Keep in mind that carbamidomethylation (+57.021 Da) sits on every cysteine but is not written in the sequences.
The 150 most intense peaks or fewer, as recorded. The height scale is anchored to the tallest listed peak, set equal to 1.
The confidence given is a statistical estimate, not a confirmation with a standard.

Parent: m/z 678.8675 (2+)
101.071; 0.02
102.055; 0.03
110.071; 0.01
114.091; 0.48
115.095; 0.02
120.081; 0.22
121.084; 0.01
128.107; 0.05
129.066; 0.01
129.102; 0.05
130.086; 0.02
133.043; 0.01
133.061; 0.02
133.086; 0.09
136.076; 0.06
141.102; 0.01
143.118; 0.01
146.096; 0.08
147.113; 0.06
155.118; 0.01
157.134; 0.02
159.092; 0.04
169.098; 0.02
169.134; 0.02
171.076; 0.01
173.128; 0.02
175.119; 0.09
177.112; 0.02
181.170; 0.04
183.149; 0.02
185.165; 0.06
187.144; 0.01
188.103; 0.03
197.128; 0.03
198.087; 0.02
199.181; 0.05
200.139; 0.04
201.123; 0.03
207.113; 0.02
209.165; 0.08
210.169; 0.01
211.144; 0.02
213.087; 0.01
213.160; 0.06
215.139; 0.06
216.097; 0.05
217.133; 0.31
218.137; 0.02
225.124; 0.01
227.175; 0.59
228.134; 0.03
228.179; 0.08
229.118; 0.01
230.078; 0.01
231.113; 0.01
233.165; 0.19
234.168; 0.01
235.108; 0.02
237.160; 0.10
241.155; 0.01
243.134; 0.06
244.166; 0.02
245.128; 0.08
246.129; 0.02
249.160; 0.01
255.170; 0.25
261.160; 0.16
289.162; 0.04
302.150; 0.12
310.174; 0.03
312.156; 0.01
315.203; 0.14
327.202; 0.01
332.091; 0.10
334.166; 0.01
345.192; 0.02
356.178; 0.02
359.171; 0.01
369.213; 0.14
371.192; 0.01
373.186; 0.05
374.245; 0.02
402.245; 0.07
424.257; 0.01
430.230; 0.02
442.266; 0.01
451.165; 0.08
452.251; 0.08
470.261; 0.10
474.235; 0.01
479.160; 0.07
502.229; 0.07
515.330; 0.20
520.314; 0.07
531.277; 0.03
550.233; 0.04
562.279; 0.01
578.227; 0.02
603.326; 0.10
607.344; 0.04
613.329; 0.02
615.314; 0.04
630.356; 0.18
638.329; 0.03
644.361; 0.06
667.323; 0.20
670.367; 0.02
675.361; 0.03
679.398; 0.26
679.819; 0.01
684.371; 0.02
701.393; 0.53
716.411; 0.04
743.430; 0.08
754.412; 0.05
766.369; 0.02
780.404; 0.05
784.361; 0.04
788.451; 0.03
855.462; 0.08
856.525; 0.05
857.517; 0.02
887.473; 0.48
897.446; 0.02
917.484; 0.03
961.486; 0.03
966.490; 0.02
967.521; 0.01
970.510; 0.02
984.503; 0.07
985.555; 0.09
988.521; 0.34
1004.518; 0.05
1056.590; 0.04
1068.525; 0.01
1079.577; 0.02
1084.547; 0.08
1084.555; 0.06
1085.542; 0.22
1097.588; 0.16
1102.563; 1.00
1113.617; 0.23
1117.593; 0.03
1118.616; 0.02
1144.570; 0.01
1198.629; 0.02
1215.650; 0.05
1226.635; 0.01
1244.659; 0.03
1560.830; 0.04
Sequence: [+42.0106]-VINTWADIINR [likely]
Explained peaks:
175.119  y1+
289.162  y2+
402.245  y3+
515.330  y4+
630.356  y5+
701.393  y6+
887.473  y7+
988.521  y8+
1102.563  y9+
1215.650  y10+
255.170  b2+
369.213  b3+
470.261  b4+
613.329  y5-NH3+
684.371  y6-NH3+
970.510  y8-H2O+
1084.555  y9-H2O+
1085.542  y9-NH3+
1198.629  y10-NH3+
237.160  b2-H2O+
452.251  b4-H2O+
638.329  b5-H2O+
114.091  a1+
227.175  a2+
442.266  a4+
188.103  int NT-CO
198.087  int NT-H2O
200.139  int IN-CO
201.123  int DI-CO
216.097  int NT
228.134  int IN
229.118  int DI
359.171  int TWA
159.092  W immonium
115.095  a1+ isotope
228.179  a2+ isotope

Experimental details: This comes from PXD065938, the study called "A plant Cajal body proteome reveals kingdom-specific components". The sample was obtained from Nicotiana benthamiana. Conditions of this sample: material: leaf nuclear fractions and isolated Cajal bodies; extract: fluorescence-activated sorted nuclei and particles, crosslink reversed; method: label-free, Orbitrap Exploris 480, top20 HCD; pooled peak list. Proteolytic enzyme: trypsin. Fragment peaks have been charge-reduced to 1+ wherever their charge could be determined.